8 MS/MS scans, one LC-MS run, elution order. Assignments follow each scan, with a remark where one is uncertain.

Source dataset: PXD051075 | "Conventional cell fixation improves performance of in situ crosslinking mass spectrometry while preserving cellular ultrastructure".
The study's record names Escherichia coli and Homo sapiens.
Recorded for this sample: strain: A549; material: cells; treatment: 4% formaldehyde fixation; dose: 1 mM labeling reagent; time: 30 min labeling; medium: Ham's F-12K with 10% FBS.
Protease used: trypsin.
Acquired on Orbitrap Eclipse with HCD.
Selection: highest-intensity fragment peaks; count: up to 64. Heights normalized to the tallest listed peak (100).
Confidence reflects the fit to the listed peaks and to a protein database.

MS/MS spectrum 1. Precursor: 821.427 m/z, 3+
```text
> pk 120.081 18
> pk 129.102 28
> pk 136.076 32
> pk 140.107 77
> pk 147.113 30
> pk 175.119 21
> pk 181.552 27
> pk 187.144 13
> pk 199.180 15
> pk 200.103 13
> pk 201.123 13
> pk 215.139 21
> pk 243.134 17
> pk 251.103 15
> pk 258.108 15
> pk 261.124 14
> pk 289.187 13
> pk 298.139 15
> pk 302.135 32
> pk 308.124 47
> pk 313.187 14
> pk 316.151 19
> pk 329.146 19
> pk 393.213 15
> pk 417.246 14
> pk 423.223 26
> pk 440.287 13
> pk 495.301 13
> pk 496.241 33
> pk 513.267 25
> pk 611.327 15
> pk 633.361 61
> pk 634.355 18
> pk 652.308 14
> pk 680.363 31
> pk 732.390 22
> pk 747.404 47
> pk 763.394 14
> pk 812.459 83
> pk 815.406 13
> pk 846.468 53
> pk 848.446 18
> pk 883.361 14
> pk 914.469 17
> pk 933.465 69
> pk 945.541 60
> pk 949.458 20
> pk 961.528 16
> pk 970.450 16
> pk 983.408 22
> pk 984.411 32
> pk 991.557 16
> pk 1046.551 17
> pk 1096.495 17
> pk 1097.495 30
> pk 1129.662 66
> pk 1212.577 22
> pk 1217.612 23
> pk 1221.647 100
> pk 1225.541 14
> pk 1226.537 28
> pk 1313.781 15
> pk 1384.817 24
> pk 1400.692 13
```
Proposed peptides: {"AAYNQVK(+56.03)TIAQGNLSNTDVQAAK selected as M+1": "weak, 40%"}
Precursor neutral mass: 2461.259 Da (M+1 peak)
Peaks accounted for:
ion	m/z
y(1)+	147.11
y(3)+	289.19
y(4)+	417.25
y(7)+	732.39
y(9)+	933.47
y(10)+	1046.55
y(12)+	1217.61
y(1)-H2O+	129.10
y(2)-NH3+	201.12
b(8)-H2O+	914.47
Imm-Y	136.08

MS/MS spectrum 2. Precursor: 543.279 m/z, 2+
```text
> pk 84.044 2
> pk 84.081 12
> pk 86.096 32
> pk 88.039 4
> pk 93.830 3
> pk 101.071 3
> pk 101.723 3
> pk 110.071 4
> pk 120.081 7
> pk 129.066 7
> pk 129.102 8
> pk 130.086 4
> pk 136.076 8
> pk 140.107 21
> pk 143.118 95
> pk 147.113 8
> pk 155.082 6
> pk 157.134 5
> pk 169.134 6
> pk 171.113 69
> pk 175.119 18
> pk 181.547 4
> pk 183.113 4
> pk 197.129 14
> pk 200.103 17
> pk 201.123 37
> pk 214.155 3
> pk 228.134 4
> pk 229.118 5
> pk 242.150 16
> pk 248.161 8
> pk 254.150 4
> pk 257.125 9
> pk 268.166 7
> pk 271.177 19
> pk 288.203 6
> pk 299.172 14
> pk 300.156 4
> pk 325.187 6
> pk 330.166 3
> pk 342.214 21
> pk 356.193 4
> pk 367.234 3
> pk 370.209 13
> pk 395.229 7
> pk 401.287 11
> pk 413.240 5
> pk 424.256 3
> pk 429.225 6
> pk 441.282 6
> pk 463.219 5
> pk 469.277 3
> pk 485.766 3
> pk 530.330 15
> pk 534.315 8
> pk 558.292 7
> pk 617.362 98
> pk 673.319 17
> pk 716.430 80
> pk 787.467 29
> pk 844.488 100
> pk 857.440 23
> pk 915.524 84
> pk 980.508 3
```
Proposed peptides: {"DLK(+56.03)DYFTK": "moderate, 75%"}
Precursor neutral mass: 1084.543 Da
Peaks accounted for:
ion	m/z
y(1)+	147.11
y(2)+	248.16
y(3)+	395.23
y(4)+	558.29
y(5)+	673.32
y(6)+	857.44
y(6)++	429.23
y(7)++	485.77
b(2)+	229.12
b(3)+	413.24
y(1)-H2O+	129.10
y(1)-NH3+	130.09
a(1)+	88.04
a(2)+	201.12
Imm-K-NH3	84.08
Imm-L/I	86.10
Imm-F	120.08
Imm-Y	136.08

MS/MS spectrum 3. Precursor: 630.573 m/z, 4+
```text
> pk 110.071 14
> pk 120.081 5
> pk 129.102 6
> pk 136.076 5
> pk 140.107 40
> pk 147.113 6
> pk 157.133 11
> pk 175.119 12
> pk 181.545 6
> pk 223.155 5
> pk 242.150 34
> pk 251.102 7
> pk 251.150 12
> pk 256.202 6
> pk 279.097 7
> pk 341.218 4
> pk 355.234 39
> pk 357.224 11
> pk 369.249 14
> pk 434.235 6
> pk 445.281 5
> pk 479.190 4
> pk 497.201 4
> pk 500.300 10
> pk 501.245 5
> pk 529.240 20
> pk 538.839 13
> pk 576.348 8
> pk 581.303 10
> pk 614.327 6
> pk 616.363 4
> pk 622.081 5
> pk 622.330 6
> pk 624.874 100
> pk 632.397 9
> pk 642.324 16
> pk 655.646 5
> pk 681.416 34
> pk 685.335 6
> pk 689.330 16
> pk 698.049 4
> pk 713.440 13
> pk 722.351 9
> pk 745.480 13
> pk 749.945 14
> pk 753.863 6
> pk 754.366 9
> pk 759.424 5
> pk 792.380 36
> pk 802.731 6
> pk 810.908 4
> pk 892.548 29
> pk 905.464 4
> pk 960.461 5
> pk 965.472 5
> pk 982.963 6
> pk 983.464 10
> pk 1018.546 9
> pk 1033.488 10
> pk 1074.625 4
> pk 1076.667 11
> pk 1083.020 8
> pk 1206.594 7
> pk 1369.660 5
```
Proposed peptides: {"IGK(+56.03)VTSEELHYFVQNHFTSAR": "strong, 90%"}
Modifications: propionylation on K3
Chemical formula: C114H171N31O34
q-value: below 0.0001
Precursor neutral mass: 2518.263 Da
Peaks accounted for:
ion	m/z
y(1)+	175.12
y(4)+	434.24
y(5)+	581.30
y(8)+	960.46
y(10)+	1206.59
y(11)+	1369.66
y(11)++	685.34
y(12)++	753.86
y(16)++	982.96
y(16)+++	655.65
y(17)++	1033.49
y(17)+++	689.33
y(18)++	1083.02
y(18)+++	722.35
y(20)+++	802.73
b(3)+	355.23
int. GK(+56.03)V	341.22
Imm-H	110.07
Imm-F	120.08
Imm-Y	136.08
y(12)++ isotope	754.37
y(16)++ isotope	983.46

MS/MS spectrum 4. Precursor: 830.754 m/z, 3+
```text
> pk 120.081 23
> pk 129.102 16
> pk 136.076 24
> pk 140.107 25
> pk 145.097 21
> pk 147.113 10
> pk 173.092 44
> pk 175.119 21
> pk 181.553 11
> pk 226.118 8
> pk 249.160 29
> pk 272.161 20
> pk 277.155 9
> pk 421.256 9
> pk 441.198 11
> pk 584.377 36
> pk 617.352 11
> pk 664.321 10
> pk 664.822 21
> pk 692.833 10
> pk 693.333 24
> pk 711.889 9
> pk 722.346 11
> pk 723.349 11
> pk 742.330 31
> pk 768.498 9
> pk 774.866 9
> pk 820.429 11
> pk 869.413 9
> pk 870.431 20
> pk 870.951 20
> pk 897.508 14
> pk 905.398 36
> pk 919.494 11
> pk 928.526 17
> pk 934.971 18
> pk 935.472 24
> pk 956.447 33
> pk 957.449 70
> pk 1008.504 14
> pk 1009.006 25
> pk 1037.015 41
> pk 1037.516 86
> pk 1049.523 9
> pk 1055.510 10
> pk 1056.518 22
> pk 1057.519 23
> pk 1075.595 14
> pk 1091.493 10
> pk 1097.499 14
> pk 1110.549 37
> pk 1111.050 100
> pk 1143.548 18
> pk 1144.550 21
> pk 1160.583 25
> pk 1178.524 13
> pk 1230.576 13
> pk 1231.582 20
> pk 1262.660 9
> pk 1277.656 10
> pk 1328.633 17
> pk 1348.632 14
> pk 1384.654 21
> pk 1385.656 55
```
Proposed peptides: unknown
Precursor neutral mass: 2489.240 Da

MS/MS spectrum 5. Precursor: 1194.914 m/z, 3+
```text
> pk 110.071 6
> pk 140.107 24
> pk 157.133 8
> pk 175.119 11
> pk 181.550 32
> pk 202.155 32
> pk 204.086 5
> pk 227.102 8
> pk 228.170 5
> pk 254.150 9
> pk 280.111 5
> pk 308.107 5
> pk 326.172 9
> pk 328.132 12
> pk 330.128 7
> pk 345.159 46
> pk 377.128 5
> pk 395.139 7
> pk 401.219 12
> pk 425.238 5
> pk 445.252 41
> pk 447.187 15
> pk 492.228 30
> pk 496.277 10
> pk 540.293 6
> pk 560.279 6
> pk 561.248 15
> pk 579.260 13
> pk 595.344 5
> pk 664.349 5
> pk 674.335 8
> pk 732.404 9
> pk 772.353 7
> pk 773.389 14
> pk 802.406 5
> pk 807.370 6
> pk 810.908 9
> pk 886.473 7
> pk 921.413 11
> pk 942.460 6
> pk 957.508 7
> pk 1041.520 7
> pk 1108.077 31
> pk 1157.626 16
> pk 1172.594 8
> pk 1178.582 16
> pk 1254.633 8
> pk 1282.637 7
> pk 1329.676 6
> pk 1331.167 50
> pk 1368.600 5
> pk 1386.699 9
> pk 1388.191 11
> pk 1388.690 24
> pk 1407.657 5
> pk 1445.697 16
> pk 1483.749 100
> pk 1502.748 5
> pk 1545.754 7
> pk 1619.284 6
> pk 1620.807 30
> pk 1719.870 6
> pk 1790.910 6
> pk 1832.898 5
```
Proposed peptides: {"K(+56.03)C(+57.02)FSIDNPGYEPEVVAVHPGGDTVAIGGVDGNVR selected as M+1": "moderate, 75%"}
Precursor neutral mass: 3581.720 Da (M+1 peak)
Peaks accounted for:
ion	m/z
y(1)+	175.12
y(4)+	445.25
y(5)+	560.28
y(8)+	773.39
y(9)+	886.47
y(10)+	957.51
y(12)+	1157.63
y(14)+	1329.68
y(15)+	1386.70
y(16)+	1483.75
y(17)+	1620.81
y(17)++	810.91
y(18)+	1719.87
y(19)+	1790.91
y(23)++	1108.08
y(24)++	1172.59
y(26)++	1282.64
y(27)++	1331.17
y(28)++	1388.19
y(29)++	1445.70
y(31)++	1545.75
y(32)++	1619.28
b(2)+	345.16
b(3)+	492.23
b(4)+	579.26
b(6)+	807.37
b(7)+	921.41
y(13)-H2O+	1254.63
b(2)-NH3+	328.13
b(4)-H2O+	561.25
b(5)-H2O+	674.34
a(1)+	157.13
int. EP	227.10
int. C(+57.02)F-CO	280.11
int. C(+57.02)F	308.11
int. PEV	326.17
int. C(+57.02)FS-H2O	377.13
int. C(+57.02)FS	395.14
int. PEVV	425.24
int. PGYE	447.19
int. PEVVA	496.28
int. PEVVAV	595.34
Imm-H	110.07
y(28)++ isotope	1388.69

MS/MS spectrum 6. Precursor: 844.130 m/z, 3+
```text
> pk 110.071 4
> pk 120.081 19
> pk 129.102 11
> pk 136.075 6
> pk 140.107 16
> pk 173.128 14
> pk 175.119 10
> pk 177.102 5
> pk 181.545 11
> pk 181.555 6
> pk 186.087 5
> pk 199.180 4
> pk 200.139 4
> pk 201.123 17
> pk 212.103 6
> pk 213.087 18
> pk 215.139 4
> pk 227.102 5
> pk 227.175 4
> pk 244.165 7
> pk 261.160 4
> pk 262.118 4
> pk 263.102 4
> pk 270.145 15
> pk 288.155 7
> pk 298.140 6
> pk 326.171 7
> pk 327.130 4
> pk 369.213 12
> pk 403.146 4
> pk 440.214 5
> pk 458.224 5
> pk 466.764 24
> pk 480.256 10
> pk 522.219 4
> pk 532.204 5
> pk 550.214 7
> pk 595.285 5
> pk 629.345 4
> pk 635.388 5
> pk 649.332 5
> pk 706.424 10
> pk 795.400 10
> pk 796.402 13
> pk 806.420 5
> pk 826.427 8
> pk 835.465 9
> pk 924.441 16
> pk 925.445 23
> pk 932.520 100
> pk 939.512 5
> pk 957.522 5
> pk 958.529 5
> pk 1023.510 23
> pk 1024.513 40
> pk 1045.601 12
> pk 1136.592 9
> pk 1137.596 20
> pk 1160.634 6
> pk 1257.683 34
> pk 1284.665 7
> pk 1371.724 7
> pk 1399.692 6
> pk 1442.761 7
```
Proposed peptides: {"SLSVLSSSTIIANPDIPEAYK(+56.03)LR": "strong, 85%"}
Modifications: propionylation on K21
Chemical formula: C113H188N28O37
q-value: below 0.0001
Precursor neutral mass: 2529.368 Da
Peaks accounted for:
ion	m/z
y(1)+	175.12
y(4)+	635.39
y(5)+	706.42
y(6)+	835.47
y(7)+	932.52
y(7)++	466.76
y(8)+	1045.60
y(9)+	1160.63
y(10)+	1257.68
y(10)++	629.35
y(11)+	1371.72
y(12)+	1442.76
b(2)+	201.12
b(3)+	288.16
b(3)-H2O+	270.15
b(4)-H2O+	369.21
b(10)-H2O+	957.52
a(2)+	173.13
int. AN	186.09
int. II-CO	199.18
int. NP	212.10
int. PD	213.09
int. TI	215.14
int. PE	227.10
int. II	227.18
int. PEA	298.14
int. PDI	326.17
int. NPD	327.13
int. NPDI	440.21
Imm-Y	136.08
b(10)-H2O+ isotope	958.53

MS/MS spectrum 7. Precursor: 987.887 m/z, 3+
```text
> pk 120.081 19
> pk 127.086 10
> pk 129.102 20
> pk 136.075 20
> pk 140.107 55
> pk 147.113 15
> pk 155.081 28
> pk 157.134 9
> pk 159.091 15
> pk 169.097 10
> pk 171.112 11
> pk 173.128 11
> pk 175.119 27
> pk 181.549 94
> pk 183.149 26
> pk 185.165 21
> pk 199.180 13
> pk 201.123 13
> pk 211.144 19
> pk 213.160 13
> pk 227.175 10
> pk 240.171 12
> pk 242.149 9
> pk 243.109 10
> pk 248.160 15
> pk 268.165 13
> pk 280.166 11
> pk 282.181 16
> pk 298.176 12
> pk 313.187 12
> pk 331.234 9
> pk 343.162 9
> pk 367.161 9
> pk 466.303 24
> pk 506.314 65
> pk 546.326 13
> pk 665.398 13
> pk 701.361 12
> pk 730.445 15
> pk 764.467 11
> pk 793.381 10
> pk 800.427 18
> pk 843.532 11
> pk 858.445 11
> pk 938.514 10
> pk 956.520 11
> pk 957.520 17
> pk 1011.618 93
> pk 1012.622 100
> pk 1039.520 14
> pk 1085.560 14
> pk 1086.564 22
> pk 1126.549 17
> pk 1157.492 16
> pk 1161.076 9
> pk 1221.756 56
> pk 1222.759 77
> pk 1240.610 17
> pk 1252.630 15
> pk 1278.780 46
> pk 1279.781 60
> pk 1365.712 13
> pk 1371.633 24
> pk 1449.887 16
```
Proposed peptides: {"IVSWSQVGVEPSIMGIGPIPAIK(+56.03)QAVTK": "weak, 40%"}
Precursor neutral mass: 2960.639 Da
Peaks accounted for:
ion	m/z
y(1)+	147.11
y(2)+	248.16
y(5)+	546.33
y(6)+	730.45
y(7)+	843.53
y(9)+	1011.62
y(9)++	506.31
y(11)+	1221.76
y(12)+	1278.78
b(2)+	213.16
b(6)+	701.36
b(7)+	800.43
b(9)+	956.52
b(10)+	1085.56
y(1)-H2O+	129.10
y(4)-NH3++	201.12
b(3)-H2O+	282.18
b(9)-H2O+	938.51
b(12)-NH3+	1252.63
b(13)-NH3+	1365.71
a(2)+	185.17
int. IGP	268.17
int. PSI-H2O	280.17
int. PSI	298.18
int. PAIK(+56.03)	466.30
int. PAIK(+56.03)QA	665.40
Imm-W	159.09
y(9)+ isotope	1012.62
y(11)+ isotope	1222.76
y(12)+ isotope	1279.78

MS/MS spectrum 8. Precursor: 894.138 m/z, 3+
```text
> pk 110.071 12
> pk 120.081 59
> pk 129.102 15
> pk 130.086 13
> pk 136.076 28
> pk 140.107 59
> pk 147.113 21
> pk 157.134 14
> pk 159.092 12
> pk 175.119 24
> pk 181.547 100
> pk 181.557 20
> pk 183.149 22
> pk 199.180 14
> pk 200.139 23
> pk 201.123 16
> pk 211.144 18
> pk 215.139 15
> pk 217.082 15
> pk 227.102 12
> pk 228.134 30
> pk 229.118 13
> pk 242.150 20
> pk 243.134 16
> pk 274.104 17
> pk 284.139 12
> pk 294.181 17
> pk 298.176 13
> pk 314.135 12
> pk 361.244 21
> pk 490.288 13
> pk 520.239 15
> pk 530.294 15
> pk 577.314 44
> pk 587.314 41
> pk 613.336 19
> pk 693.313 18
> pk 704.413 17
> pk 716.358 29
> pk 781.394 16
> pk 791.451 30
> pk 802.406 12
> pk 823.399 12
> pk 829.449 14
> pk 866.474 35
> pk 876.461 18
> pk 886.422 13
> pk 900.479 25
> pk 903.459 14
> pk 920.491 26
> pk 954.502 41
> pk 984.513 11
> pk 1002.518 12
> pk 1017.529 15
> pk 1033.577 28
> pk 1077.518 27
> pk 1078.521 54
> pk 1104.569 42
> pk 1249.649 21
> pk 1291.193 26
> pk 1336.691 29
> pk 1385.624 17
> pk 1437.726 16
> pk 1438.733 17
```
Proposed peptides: {"NLDFQK(+56.03)TVQLTSSELESTLETLK": "strong, 90%"}
Modifications: propionylation on K6
Chemical formula: C117H194N28O43
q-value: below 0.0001
Precursor neutral mass: 2679.392 Da
Peaks accounted for:
ion	m/z
y(1)+	147.11
y(3)+	361.24
y(4)+	490.29
y(6)+	704.41
y(7)+	791.45
y(8)+	920.49
y(9)+	1033.58
y(11)+	1249.65
y(12)+	1336.69
y(13)+	1437.73
b(2)+	228.13
b(6)+	802.41
b(7)+	903.46
b(8)+	1002.52
y(1)-H2O+	129.10
y(1)-NH3+	130.09
b(7)-NH3+	886.42
b(8)-H2O+	984.51
b(10)-H2O++	613.34
a(2)+	200.14
Imm-F	120.08
y(13)+ isotope	1438.73